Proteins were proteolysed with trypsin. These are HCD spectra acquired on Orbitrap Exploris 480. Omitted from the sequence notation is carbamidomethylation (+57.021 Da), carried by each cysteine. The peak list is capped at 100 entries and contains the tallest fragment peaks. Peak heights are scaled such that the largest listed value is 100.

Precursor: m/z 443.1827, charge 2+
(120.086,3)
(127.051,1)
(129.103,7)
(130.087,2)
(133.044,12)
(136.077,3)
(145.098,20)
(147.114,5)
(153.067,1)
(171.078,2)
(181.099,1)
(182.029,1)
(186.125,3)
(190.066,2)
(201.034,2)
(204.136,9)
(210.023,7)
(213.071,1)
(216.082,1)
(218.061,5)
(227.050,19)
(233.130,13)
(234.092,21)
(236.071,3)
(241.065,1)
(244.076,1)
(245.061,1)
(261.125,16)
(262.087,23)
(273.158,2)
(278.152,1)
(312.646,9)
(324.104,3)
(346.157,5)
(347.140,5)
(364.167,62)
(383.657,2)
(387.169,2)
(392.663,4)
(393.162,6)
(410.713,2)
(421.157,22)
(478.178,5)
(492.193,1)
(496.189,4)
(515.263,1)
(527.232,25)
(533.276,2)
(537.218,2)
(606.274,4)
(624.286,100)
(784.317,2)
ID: TCPYCGK, 99%
Modifications: only the fixed ones | Formula: C36H56N10O12S2 | Calculated monoisotopic mass: 884.3521 Da | Precursor mass error: -1.4 ppm | Explained intensity: 79% | Cleavages seen: 6 of 6 | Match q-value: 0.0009 | Precursor neutral mass: 884.351 Da | Peptide ends: one end was not made by the enzyme | Stretches of unproven order: none
Peaks accounted for: 147.11 = y1, 204.14 = y2, 364.17 = y3, 527.23 = y4, 624.29 = y5, 312.65 = y5^2, 784.32 = y6, 392.66 = y6^2, 262.09 = b2, 129.10 = y1-18, 130.09 = y1-17, 186.13 = y2-18, 346.16 = y3-18, 347.14 = y3-17, 244.08 = b2-18, 234.09 = a2, 190.07 = int CG-28, 218.06 = int CG, 233.13 = int PY-28, 261.13 = int PY, 324.10 = int YC, 421.16 = int CPY, 478.18 = int PYCG, 133.04 = immonium C(cam), 136.08 = immonium Y